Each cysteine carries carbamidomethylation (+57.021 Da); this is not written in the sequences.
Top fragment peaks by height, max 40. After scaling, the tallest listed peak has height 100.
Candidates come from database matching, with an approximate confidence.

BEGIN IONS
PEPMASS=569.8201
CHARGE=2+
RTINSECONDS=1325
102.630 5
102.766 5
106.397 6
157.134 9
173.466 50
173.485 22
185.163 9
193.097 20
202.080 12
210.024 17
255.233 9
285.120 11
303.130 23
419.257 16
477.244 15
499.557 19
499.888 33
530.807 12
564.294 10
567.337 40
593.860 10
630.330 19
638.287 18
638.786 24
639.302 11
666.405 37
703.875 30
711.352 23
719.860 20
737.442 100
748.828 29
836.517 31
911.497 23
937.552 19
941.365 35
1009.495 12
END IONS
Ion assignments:
y7 737.442
y5 567.337
y6 666.405
y8 836.517
b3 303.130
y9 937.552
b2 202.080
b3-H2O 285.120
Assignment: SNTVAVHLAAR [high]
Mods: none | Chemical formula: C48H83N17O15 | Theoretical neutral mass: 1137.6255 Da | Error: +0.2 ppm | Explained intensity: 35% | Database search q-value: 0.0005 | Organism: Schizosaccharomyces japonicus | Precursor neutral mass: 1137.626 Da | Order not fixed by the main ion series: S1-N2, H7-R11

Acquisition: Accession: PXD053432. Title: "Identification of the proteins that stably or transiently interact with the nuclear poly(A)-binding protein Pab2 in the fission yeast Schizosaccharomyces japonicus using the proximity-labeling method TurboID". The sample was sourced from Schizosaccharomyces japonicus. The study asks which proteins stably or transiently associate with the nuclear poly(A)-binding protein Pab2 in fission yeast Schizosaccharomyces japonicus, as part of work on Pab2's role in centromeric heterochromatin. Biotinylated proteins from a strain expressing Pab2-TurboID were compared with those from the untagged parental strain. Digestion of the proteins employed trypsin. The mass spectrometer used was Orbitrap Fusion, with HCD as the fragmentation method.